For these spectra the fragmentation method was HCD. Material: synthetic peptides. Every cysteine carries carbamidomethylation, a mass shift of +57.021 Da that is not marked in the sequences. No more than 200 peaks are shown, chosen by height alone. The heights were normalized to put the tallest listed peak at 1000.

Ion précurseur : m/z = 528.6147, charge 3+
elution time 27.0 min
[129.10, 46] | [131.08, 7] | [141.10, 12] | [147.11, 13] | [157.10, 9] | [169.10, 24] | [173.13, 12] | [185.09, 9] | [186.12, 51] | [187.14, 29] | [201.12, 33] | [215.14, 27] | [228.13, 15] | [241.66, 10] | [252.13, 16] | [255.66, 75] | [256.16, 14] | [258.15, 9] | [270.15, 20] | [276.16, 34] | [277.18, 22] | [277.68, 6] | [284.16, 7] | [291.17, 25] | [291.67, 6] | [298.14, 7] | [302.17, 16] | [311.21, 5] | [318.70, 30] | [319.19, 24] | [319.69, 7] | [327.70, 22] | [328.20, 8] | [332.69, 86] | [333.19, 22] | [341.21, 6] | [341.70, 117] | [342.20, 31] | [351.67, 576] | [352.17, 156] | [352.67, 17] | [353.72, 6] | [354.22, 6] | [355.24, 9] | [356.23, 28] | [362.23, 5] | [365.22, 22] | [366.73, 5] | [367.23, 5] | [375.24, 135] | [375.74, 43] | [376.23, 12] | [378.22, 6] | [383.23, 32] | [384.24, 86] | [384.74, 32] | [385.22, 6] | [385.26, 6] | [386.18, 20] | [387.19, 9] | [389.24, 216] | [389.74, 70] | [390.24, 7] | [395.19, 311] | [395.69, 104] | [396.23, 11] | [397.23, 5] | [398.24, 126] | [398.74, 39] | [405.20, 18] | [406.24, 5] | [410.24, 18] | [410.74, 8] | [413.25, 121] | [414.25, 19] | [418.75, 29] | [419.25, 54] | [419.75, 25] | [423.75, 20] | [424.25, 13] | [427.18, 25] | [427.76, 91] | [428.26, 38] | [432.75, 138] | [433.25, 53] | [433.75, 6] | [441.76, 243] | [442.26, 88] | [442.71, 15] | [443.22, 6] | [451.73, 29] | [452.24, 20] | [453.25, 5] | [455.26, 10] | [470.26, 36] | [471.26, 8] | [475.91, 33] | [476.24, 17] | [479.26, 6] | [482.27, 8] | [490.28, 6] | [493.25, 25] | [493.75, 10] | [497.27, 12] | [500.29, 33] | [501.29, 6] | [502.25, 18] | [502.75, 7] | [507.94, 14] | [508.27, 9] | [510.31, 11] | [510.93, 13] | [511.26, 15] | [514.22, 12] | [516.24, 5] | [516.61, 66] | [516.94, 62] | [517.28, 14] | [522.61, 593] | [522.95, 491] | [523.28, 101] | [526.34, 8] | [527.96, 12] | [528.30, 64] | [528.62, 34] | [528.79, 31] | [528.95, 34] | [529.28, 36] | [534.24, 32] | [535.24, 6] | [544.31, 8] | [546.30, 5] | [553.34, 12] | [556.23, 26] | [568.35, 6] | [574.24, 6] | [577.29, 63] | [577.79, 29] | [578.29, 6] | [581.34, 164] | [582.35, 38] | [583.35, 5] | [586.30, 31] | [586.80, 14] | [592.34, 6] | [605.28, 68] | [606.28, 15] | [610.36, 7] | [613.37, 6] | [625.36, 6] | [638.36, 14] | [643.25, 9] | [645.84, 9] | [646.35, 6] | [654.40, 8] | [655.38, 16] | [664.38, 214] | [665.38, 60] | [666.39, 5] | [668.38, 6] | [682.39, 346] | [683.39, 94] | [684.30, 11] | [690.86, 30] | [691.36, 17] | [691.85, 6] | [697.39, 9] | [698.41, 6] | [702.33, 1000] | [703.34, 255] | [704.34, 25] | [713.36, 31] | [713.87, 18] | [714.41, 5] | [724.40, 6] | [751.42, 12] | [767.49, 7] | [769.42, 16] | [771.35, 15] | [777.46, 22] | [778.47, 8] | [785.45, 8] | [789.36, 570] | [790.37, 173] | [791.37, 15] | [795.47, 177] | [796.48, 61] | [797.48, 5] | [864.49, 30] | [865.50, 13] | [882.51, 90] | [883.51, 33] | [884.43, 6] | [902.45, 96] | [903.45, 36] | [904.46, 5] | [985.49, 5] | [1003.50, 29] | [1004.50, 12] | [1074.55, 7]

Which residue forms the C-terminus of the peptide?
The residue is lysine (K).

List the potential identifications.
1. GKGGLPATLSPAEEEK 99%

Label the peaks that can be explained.
147.11 = y1+ | 276.16 = y2+ | 405.20 = y3+ | 534.24 = y4+ | 605.28 = y5+ | 702.33 = y6+ | 351.67 = y6++ | 789.36 = y7+ | 395.19 = y7++ | 902.45 = y8+ | 451.73 = y8++ | 1003.50 = y9+ | 502.25 = y9++ | 586.30 = y11++ | 186.12 = b2+ | 413.25 = b5+ | 510.31 = b6+ | 255.66 = b6++ | 581.34 = b7+ | 291.17 = b7++ | 682.39 = b8+ | 341.70 = b8++ | 795.47 = b9+ | 398.24 = b9++ | 882.51 = b10+ | 441.76 = b10++ | 490.28 = b11++ | 129.10 = y1-H2O+ | 258.15 = y2-H2O+ | 387.19 = y3-H2O+ | 771.35 = y7-H2O+ | 386.18 = y7-H2O++ | 884.43 = y8-H2O+ | 985.49 = y9-H2O+ | 493.25 = y9-H2O++ | 577.29 = y11-H2O++ | 690.86 = y14-H2O++ | 169.10 = b2-NH3+ | 664.38 = b8-H2O+ | 332.69 = b8-H2O++ | 777.46 = b9-H2O+ | 389.24 = b9-H2O++ | 864.49 = b10-H2O+ | 432.75 = b10-H2O++ | 645.84 = b14-H2O++ | 553.34 = a7+ | 654.40 = a8+ | 522.61 = precursor-H2O+++ | 528.62 = precursor+++ | 157.10 = internal SP-CO | 173.13 = internal LS-CO | 185.09 = internal SP | 187.14 = internal TL-CO | 201.12 = internal LS | 215.14 = internal TL | 228.13 = internal GGL | 252.13 = internal PAT-H2O | 270.15 = internal PAT | 284.16 = internal TLS-H2O | 298.14 = internal PAE | 302.17 = internal TLS | 356.23 = internal KGGL | 383.23 = internal LPAT | 427.18 = internal PAEE | 470.26 = internal PATLS | 556.23 = internal PAEEE | 256.16 = b6++ 13C | 291.67 = b7++ 13C | 333.19 = b8-H2O++ 13C | 342.20 = b8++ 13C | 352.17 = y6++ 13C | 352.67 = y6++ 13C2 | 389.74 = b9-H2O++ 13C | 390.24 = b9-H2O++ 13C2 | 395.69 = y7++ 13C | 398.74 = b9++ 13C | 414.25 = b5+ 13C | 433.25 = b10-H2O++ 13C | 433.75 = b10-H2O++ 13C2 | 442.26 = b10++ 13C | 471.26 = internal PATLS 13C | 493.75 = y9-H2O++ 13C | 502.75 = y9++ 13C | 522.95 = precursor-H2O+++ 13C | 523.28 = precursor-H2O+++ 13C2 | 535.24 = y4+ 13C | 577.79 = y11-H2O++ 13C | 582.35 = b7+ 13C | 583.35 = b7+ 13C2 | 586.80 = y11++ 13C | 606.28 = y5+ 13C | 646.35 = b14-H2O++ 13C | 665.38 = b8-H2O+ 13C | 666.39 = b8-H2O+ 13C2 | 683.39 = b8+ 13C | 691.36 = y14-H2O++ 13C | 691.85 = y14-H2O++ 13C2 | 703.34 = y6+ 13C | 704.34 = y6+ 13C2 | 778.47 = b9-H2O+ 13C | 790.37 = y7+ 13C | 791.37 = y7+ 13C2 | 796.48 = b9+ 13C | 797.48 = b9+ 13C2 | 865.50 = b10-H2O+ 13C | 883.51 = b10+ 13C | 903.45 = y8+ 13C | 904.46 = y8+ 13C2 | 1004.50 = y9+ 13C

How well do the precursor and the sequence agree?
Compared with the calculated m/z (528.6140), the error amounts to +1.3 ppm.